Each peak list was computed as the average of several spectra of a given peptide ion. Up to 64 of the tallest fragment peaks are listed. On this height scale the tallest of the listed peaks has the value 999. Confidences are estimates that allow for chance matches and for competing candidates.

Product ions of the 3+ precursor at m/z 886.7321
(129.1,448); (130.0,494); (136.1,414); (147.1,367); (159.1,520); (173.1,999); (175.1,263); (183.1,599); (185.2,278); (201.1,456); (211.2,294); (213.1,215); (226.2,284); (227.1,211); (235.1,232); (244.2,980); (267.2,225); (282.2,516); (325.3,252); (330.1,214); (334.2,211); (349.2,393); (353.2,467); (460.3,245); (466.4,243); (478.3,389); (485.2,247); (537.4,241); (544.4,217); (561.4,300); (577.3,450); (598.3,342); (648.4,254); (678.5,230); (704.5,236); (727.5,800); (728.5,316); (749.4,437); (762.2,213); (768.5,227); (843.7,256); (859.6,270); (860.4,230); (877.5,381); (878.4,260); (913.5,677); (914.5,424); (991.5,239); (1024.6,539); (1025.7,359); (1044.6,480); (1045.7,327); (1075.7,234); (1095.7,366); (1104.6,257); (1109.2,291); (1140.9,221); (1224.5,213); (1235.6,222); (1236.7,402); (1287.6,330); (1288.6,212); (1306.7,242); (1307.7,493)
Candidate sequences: {"HEFAIEWMQDFEAFQTAVESDK": 0.99}
Formula: C120H168N28O39S
Explained intensity: 45%
Backbone bonds with an ion: 17 of 21
Order not shown by the fragments: H1-E2, F3-A4, Q9-D10, S20-D21
Annotated peaks: y1 147.1; y3 349.2; y3++ 175.1; y4 478.3; y5 577.3; y6 648.4; y7 749.4; y8 877.5; y9 1024.6; y10 1095.7; y11 1224.5; b2 267.2; b4 485.2; b5 598.3; b6 727.5; b7 913.5; b8 1044.6; b10 1287.6; y1-H2O 129.1; y4-H2O 460.3; imm(W) 159.1; b6 isotope 728.5; y8 isotope 878.4; b7 isotope 914.5; y9 isotope 1025.7; b8 isotope 1045.7; b10 isotope 1288.6

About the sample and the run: Sample from Zea mays. Fragmentation technique: HCD. The fragment scans are low resolution (about ±0.5 m/z).